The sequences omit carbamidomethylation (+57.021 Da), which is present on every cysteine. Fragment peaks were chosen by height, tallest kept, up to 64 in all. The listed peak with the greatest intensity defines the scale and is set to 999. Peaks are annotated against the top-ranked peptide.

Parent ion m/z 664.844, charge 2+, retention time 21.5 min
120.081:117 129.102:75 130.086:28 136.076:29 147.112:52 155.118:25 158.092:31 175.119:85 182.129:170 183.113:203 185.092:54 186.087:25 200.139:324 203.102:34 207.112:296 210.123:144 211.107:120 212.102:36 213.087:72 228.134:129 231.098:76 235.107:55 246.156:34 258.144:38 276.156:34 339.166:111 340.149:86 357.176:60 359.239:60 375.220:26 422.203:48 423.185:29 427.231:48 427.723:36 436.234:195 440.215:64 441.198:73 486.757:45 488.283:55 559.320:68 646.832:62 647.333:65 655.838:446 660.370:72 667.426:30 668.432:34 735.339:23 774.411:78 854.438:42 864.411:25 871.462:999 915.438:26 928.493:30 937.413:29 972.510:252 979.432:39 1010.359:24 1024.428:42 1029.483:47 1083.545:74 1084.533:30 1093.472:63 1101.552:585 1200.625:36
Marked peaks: y1-NH3 158.092, y1 175.119, a2 200.139, ET-CO internal 203.102, b2-H2O 210.123, b2-NH3 211.107, PN internal 212.102, ET-H2O internal 213.087, b2 228.134, ET internal 231.098, y2 246.156, b3-H2O 339.166, b3-NH3 340.149, b3 357.176, y3 359.239, y8-H2O 2+ 427.231, y8-NH3 2+ 427.723, y8 2+ 436.234, b4-H2O 440.215, b4-NH3 441.198, y9 2+ 486.757, y4 488.283, y5 559.320, parent-H2O 2+ 655.838, y6 660.370, y7 774.411, y8-NH3 854.438, y8 871.462, y9 972.510, y10-NH3 1084.533, y10 1101.552, y11 1200.625
Potential peptides:
1. QVETPNTAELAR | 99%
Modifications: none
Molecular formula: C55H93N17O21
Monoisotopic mass: 1327.6732 Da
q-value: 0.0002
Order not fixed by the main ion series: none

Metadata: Digested with trypsin. Fragmentation type: HCD.